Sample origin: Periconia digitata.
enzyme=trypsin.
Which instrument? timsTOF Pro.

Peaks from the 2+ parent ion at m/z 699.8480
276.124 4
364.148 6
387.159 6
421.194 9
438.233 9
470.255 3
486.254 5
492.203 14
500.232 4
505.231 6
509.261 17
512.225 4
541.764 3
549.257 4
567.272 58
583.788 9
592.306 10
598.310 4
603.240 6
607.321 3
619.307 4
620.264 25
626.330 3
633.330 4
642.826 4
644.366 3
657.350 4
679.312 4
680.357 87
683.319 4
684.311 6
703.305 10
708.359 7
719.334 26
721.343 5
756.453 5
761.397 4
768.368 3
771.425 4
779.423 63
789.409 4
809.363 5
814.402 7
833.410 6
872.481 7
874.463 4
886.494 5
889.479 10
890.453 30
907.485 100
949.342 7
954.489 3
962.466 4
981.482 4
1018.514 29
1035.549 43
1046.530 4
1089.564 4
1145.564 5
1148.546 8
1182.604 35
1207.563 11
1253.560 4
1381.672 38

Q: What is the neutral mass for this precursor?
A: A neutral mass of 1397.681 Da follows from (m/z − 1.00728) × 2.

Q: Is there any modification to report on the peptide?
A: No.

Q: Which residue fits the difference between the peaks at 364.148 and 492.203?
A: Here the gap is 128.055, a match for glutamine (Q) with its residue mass of 128.059.

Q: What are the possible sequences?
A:
1) DTFQQVIEQYK (99%)

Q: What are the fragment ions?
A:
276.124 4 ?
364.148 6 b3
387.159 6 ?
421.194 9 ?
438.233 9 y3
470.255 3 QVIE internal
486.254 5 ?
492.203 14 b4
500.232 4 ?
505.231 6 ?
509.261 17 y8-H2O²⁺
512.225 4 ?
541.764 3 ?
549.257 4 y4-H2O
567.272 58 y4
583.788 9 ?
592.306 10 ?
598.310 4 ?
603.240 6 b5-NH3
607.321 3 ?
619.307 4 ?
620.264 25 b5
626.330 3 ?
633.330 4 y10-H2O²⁺
642.826 4 ?
644.366 3 ?
657.350 4 ?
679.312 4 ?
680.357 87 y5
683.319 4 ?
684.311 6 ?
703.305 10 ?
708.359 7 ?
719.334 26 b6
721.343 5 ?
756.453 5 ?
761.397 4 ?
768.368 3 ?
771.425 4 ?
779.423 63 y6
789.409 4 ?
809.363 5 ?
814.402 7 b7-H2O
833.410 6 ?
872.481 7 ?
874.463 4 ?
886.494 5 ?
889.479 10 y7-H2O
890.453 30 y7-NH3
907.485 100 y7
949.342 7 ?
954.489 3 ?
962.466 4 ?
981.482 4 ?
1018.514 29 y8-NH3
1035.549 43 y8
1046.530 4 ?
1089.564 4 ?
1145.564 5 ?
1148.546 8 ?
1182.604 35 y9
1207.563 11 ?
1253.560 4 ?
1381.672 38 ?

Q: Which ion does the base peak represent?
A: The peak at m/z 907.485 is the ion y7, which here means the last 7 residues (QVIEQYK), charge 1+.

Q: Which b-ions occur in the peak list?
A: b3, b4, b5 and b6.